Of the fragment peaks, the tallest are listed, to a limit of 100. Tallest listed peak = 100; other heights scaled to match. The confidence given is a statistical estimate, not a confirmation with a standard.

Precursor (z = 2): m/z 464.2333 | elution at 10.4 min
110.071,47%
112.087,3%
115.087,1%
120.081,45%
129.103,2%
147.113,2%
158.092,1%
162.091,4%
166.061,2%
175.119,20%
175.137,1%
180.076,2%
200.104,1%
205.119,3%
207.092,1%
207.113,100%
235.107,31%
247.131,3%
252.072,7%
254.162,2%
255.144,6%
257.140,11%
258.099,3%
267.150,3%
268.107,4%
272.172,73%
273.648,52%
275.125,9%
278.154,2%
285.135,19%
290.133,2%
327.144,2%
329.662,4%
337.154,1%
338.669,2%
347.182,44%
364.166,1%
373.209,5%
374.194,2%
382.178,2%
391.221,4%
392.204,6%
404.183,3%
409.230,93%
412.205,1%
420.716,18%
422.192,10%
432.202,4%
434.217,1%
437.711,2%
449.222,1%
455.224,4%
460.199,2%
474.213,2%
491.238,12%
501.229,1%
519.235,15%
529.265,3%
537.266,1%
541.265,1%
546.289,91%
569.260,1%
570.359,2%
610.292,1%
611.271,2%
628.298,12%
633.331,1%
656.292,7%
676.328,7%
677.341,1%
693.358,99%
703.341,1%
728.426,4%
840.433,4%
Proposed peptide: SFFHHPR
P(correct): 0.99
Modified residues: none; Calculated monoisotopic mass: 926.4511 Da; Error: +1.0 ppm; Matched intensity: 91%; Cleavages seen: 6 of 6; Protein match: N-acylglucosamine 2-epimerase (Amuc_1947, B2UNP4); Protein positions: 375-381; Taxon: Akkermansia muciniphila; Residues whose order the peaks leave open: none
Explained peaks: {"110.071": "Imm-H", "112.087": "Imm-R-NH3", "120.081": "Imm-F", "158.092": "y1-NH3", "175.119": "y1", "207.113": "a2", "235.107": "b2", "247.131": "internal HH-CO", "254.162": "y2-H2O", "255.144": "y2-NH3", "257.140": "internal FH-CO", "272.172": "y2", "273.648": "y4++", "275.125": "internal HH", "285.135": "internal FH", "338.669": "y5-NH3++", "347.182": "y5++", "364.166": "b3-H2O", "382.178": "b3", "391.221": "y3-H2O", "392.204": "y3-NH3", "409.230": "y3", "412.205": "y6-NH3++", "420.716": "y6++", "422.192": "internal FHH", "432.202": "internal FFH", "455.224": "prec-H2O++", "491.238": "a4", "501.229": "b4-H2O", "519.235": "b4", "529.265": "y4-NH3", "546.289": "y4", "569.260": "internal FFHH", "628.298": "a5", "656.292": "b5", "676.328": "y5-NH3", "693.358": "y5", "840.433": "y6"}

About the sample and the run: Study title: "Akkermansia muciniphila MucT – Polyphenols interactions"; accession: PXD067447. In terms of species, the sample is from Akkermansia muciniphila ATCC BAA-835. Experimental condition: strain: MucT (ATCC BAA-835); material: cells; medium: basal medium; treatment: vehicle control; time: 21 h. Cleaved with trypsin. Tandem mass spectra were obtained on Orbitrap Exploris 480 by means of HCD fragmentation.